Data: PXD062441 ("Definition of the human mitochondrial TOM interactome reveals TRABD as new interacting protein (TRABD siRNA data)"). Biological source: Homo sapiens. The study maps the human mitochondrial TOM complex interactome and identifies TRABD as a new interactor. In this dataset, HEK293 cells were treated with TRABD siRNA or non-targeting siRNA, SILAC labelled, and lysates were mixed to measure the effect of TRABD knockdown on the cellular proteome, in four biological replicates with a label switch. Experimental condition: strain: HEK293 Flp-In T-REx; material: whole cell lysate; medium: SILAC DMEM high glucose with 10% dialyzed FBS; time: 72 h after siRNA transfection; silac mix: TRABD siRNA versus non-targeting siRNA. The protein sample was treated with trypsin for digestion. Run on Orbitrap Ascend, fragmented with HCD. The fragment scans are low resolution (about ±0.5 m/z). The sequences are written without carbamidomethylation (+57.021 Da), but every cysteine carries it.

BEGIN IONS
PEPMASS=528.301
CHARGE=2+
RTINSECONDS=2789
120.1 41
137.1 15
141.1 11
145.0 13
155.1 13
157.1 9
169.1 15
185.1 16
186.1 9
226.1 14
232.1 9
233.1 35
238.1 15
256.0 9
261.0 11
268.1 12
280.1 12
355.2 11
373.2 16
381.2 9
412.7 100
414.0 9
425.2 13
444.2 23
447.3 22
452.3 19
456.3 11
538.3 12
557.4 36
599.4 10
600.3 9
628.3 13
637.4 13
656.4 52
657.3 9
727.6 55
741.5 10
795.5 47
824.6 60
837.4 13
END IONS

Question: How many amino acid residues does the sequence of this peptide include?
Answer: Peptide length = 11 residues.

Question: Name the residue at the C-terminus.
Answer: The residue is lysine (K).

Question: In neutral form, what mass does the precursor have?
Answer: 1054.587 Da, which is the difference m/z − 1.00728 multiplied by 2.

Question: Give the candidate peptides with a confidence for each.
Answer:
1) SGSPAVLAFAK[+8.0142] 0.99

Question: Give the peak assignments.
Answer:
120.1 → imm. F
137.1 → y(1)-H2O
145.0 → b(2)
155.1 → y(1)
226.1 → y(2)
232.1 → b(3)
355.2 → y(3)-H2O
373.2 → y(3)
412.7 → y(8)^2
444.2 → y(4)
456.3 → y(9)^2
557.4 → y(5)
656.4 → y(6)
657.3 → y(6) M+1
727.6 → y(7)
824.6 → y(8)